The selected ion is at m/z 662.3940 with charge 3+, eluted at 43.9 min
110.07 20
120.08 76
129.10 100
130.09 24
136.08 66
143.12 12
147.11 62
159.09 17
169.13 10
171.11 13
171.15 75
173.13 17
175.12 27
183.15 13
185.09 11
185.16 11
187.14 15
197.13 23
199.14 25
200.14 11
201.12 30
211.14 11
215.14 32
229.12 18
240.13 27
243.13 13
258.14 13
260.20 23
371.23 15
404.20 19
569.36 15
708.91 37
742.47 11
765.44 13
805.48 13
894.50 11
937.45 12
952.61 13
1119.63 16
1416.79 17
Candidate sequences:
1. VVEKLPSIADKDIGFILK (prob. 0.90)
Molecular formula: C93H157N21O26
Measured neutral mass: 1984.160 Da
Assignments:
120.08,imm(F)
129.10,y1-H2O
130.09,y1-NH3
143.12,internal IG-CO
147.11,y1
171.11,internal IG
171.15,a2
173.13,internal SI-CO
183.15,internal LP-CO
185.09,internal PS
187.14,y3^2
199.14,b2
201.12,internal SI
211.14,internal LP
229.12,internal VE
240.13,internal EK-H2O
258.14,internal EK
260.20,y2
371.23,internal EKL
569.36,b5
708.91,y13^2
765.44,y14^2
805.48,y7
1119.63,y10
1416.79,y13

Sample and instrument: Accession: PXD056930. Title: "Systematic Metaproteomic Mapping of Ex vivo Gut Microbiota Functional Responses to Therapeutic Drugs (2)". Recorded for this sample: organism: human gut metagenome; material: feces (ex vivo cultured gut microbiota). Proteins were digested with trypsin. Acquired on Orbitrap Exploris 480 with HCD.